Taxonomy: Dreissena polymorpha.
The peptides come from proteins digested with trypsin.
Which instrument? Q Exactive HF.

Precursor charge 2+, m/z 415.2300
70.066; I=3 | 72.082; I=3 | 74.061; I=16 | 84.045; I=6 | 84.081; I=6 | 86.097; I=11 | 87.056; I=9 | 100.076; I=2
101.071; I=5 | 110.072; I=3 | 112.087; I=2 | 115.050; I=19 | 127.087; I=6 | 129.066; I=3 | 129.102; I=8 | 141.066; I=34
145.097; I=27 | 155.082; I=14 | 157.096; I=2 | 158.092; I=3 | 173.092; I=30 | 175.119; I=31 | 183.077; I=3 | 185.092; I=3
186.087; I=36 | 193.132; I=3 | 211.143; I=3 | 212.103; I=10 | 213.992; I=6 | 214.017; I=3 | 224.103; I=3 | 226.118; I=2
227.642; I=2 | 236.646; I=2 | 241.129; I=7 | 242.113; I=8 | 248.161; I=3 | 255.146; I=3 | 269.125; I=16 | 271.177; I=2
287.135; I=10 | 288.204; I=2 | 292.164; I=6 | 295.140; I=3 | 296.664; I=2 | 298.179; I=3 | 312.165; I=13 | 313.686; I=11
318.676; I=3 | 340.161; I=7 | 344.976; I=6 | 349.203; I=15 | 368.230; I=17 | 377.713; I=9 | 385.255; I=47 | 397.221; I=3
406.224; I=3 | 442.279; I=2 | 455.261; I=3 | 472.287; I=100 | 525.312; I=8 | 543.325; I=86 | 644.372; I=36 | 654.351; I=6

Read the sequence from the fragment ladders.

Precursor (2+) at m/z 415.2300: neutral mass 828.445 Da.

The y series goes from the C-terminus, and its starting value is water plus a proton (19.018):
y1 175.119: +156.101 = R
y2 288.204: +113.085 = L/I
y3 385.255: +97.051 = P
y4 472.287: +87.032 = S
y5 543.325: +71.038 = A
y6 644.372: +101.047 = T
What remains between the final y ion and the whole peptide (MH+)? 185.08 = a gap that fits A + N, or G + Q (order open)

The b series goes from the N-terminus, and its starting value is a proton (1.007):
b(n) 115.050: +114.043 = perhaps N, or G + G
b(n) 186.087: +71.037 = A
b(n) 287.135: +101.048 = T

Together the steps give <114.043>ATASPLR, with each open stretch written as its mass. L = Leu or Ile.

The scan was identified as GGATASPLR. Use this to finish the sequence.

GG accounts for the 114.043 gap (calc. 114.043).
Its calculated mass is 828.445 Da, and the precursor gives 828.445.

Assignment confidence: firm
Annotated peaks: 70.07 = imm(P), 74.06 = imm(T), 86.10 = imm(L/I), 87.06 = a2, 101.07 = int. GA-CO, 112.09 = imm(R-NH3), 115.05 = b2, 129.07 = int. GA, 145.10 = int. AT-CO, 155.08 = int. AT-H2O, 157.10 = int. SP-CO, 158.09 = a3, 173.09 = int. AT, 175.12 = y1, 185.09 = int. SP, 186.09 = b3, 211.14 = int. PL, 227.64 = y4-H2O++, 236.65 = y4++, 269.13 = b4-H2O, 271.18 = y2-NH3, 287.14 = b4, 288.20 = y2, 313.69 = y6-H2O++, 340.16 = b5-H2O, 349.20 = y7-H2O++, 368.23 = y3-NH3, 377.71 = y8-H2O++, 385.26 = y3, 406.22 = parent-H2O++, 455.26 = y4-NH3, 472.29 = y4, 525.31 = y5-H2O, 543.33 = y5, 644.37 = y6